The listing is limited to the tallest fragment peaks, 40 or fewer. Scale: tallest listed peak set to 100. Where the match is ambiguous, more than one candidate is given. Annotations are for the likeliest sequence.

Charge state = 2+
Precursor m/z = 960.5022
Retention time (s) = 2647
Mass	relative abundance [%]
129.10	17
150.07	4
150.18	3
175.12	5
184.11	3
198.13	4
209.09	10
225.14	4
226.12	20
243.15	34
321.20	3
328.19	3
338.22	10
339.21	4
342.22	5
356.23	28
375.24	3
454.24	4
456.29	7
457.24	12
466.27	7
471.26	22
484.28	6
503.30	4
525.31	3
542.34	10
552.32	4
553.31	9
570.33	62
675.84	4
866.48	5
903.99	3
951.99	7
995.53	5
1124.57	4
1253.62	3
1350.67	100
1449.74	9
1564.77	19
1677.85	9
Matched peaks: 175.12 is y1+, 375.24 is y3+, 503.30 is y4+, 866.48 is y7+, 995.53 is y8+, 1124.57 is y9+, 1253.62 is y10+, 1350.67 is y11+, 675.84 is y11++, 1449.74 is y12+, 1564.77 is y13+, 1677.85 is y14+, 243.15 is b2+, 356.23 is b3+, 471.26 is b4+, 570.33 is b5+, 225.14 is b2-H2O+, 226.12 is b2-NH3+, 338.22 is b3-H2O+, 339.21 is b3-NH3+, 454.24 is b4-NH3+, 552.32 is b5-H2O+, 553.31 is b5-NH3+, 542.34 is a5+, 951.99 is p-NH3++, 328.19 is internal IDV, 456.29 is internal KIDV
Match: NKIDVPEEESYIQTVR
Confidence in the match: almost certain, 99%
PTMs: none
Protein's organism: Carnobacterium maltaromaticum
Precursor neutral mass: 1918.990 Da

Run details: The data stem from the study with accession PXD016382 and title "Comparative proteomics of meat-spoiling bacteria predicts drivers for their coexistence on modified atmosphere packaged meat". Experimental condition: material: bacterial cells; medium: meat simulation medium; time: exponential growth phase. The proteins had been digested by trypsin. Fragment spectra were generated by HCD and measured on Q Exactive HF-X.